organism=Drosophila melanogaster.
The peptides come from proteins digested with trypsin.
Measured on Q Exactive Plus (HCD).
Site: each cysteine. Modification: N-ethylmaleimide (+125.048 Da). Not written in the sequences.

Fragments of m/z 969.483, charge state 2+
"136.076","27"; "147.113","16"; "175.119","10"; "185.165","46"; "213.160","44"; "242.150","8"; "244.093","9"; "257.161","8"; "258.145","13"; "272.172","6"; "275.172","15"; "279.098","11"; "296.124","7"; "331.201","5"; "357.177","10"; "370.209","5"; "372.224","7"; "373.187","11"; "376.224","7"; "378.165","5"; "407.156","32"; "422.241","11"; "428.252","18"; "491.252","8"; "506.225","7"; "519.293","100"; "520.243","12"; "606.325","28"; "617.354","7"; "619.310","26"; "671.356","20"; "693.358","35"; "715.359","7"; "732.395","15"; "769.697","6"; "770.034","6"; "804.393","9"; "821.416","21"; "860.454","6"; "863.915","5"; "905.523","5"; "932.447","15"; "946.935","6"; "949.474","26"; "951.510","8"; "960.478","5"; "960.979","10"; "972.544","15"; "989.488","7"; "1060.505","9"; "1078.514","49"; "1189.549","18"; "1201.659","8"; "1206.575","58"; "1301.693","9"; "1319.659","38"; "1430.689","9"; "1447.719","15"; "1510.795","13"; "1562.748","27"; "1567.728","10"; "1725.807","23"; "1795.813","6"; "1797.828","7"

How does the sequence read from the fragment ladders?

Neutral mass 1936.951 Da (precursor m/z 969.483, 2+).

y ions in order from the C-terminus, measured from water plus a proton (19.018):
y1 147.113: +128.095 = K
y2 275.172: +128.059 = Q
y3 422.241: +147.069 = F
y4 519.293: +97.052 = P
y5 606.325: +87.032 = S
y6 693.358: +87.033 = S
y7 821.416: +128.058 = Q
y8 949.474: +128.058 = Q
y9 1078.514: +129.040 = E
y10 1206.575: +128.061 = Q
y11 1319.659: +113.084 = L/I
y12 1447.719: +128.060 = Q
y13 1562.748: +115.029 = D
y14 1725.807: +163.059 = Y
Delta mass, final y ion to intact peptide (MH+): 212.15 = tentatively L/I + V, order unknown

b ions: N-terminus first, starting mass one proton (1.007):
b2 213.160: +212.153 = tentatively L/I + V, order unknown
b3 376.224: +163.064 = Y
b4 491.252: +115.028 = D
b5 619.310: +128.058 = Q
b6 732.395: +113.085 = L/I
b7 860.454: +128.059 = Q
b8 989.488: +129.034 = E

Combined: [gap 212.153]YDQLQEQQSSPFQK. These steps give only the mass of each gap. L stands for leucine or isoleucine, which have the same mass.

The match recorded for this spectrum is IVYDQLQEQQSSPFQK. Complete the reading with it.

212.153: IV, 212.152 by calculation
The peptide's calculated mass is 1936.953 Da.

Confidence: 99%
Fragment assignments:
mz,ion
147.113,y1 +K
275.172,y2 +Q
422.241,y3 +F
519.293,y4 +P
606.325,y5 +S
693.358,y6 +S
821.416,y7 +Q
949.474,y8 +Q
1078.514,y9 +E
1206.575,y10 +Q
1319.659,y11 +L
1447.719,y12 +Q
1562.748,y13 +D
1725.807,y14 +Y
213.160,b2 +IV
376.224,b3 +Y
491.252,b4 +D
619.310,b5 +Q
732.395,b6 +L
860.454,b7 +Q
989.488,b8 +E
257.161,y2-H2O
258.145,y2-NH3
804.393,y7-NH3
932.447,y8-NH3
1060.505,y9-H2O
1189.549,y10-NH3
1430.689,y12-NH3
185.165,a2
960.478,precursor-H2O++
960.979,precursor-NH3++
242.150,int(QL)
244.093,int(DQ)
279.098,int(YD)
357.177,int(DQL)
370.209,int(QLQ)
373.187,int(PFQ)
378.165,int(VYD)
407.156,int(YDQ)
506.225,int(VYDQ)
520.243,int(YDQL)
136.076,imm(Y)